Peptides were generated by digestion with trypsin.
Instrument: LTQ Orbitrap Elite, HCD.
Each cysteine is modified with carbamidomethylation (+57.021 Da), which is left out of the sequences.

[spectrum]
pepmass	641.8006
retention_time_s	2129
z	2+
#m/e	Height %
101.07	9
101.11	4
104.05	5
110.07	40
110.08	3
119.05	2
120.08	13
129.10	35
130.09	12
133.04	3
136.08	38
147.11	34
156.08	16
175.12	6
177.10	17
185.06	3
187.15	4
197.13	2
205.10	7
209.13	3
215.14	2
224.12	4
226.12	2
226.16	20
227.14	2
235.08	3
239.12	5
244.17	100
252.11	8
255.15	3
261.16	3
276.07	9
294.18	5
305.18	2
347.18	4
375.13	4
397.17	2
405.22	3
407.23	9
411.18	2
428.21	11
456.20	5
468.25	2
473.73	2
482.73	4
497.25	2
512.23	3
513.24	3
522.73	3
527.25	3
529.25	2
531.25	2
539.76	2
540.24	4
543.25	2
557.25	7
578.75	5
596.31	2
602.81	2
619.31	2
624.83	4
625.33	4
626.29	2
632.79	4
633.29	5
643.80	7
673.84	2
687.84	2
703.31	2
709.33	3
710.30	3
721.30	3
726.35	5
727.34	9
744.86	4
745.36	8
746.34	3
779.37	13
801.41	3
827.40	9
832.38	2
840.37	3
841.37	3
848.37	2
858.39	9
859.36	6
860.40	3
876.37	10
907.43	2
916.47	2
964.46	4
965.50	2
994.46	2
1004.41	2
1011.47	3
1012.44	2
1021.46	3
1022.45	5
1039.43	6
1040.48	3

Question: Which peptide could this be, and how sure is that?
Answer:
1) GFNHTSTMYPK (firm, 99%)

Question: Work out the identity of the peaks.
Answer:
- 101.11: imm K
- 104.05: imm M
- 110.07: imm H
- 120.08: imm F
- 129.10: y1-H2O
- 130.09: y1-NH3
- 136.08: imm Y
- 147.11: y1
- 177.10: a2
- 205.10: b2
- 224.12: int(NH-CO)
- 226.16: y2-H2O
- 227.14: y2-NH3
- 239.12: int(HT)
- 244.17: y2
- 252.11: int(NH)
- 407.23: y3
- 428.21: a4
- 456.20: b4
- 473.73: y8-H2O++
- 482.73: y8++
- 529.25: a5
- 539.76: y9++
- 557.25: b5
- 632.79: precursor-H2O++
- 633.29: precursor-NH3++
- 709.33: y6-NH3
- 726.35: y6
- 827.40: y7
- 848.37: a8
- 876.37: b8
- 964.46: y8
- 1039.43: b9